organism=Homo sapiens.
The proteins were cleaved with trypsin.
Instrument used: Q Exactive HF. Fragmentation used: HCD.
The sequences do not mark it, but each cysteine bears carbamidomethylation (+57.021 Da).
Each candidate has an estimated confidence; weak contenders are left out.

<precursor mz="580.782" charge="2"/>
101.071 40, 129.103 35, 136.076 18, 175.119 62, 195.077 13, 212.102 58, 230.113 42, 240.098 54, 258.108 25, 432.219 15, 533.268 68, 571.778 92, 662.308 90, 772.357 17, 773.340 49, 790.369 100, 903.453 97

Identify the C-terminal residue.
Residue: arginine (R).

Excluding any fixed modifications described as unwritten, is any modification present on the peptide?
The answer is no.

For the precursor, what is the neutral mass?
Taking the proton mass 1.00728 off the m/z and then multiplying by 2 gives 1159.549 Da.

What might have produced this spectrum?
QELQETQER (prob. 99%)

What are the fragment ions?
mz,ion
101.071,a1
175.119,y1
230.113,a2
240.098,b2-H2O
258.108,b2
432.219,y3
533.268,y4
571.778,p-H2O^2
662.308,y5
772.357,y6-H2O
773.340,y6-NH3
790.369,y6
903.453,y7

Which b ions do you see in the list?
b2.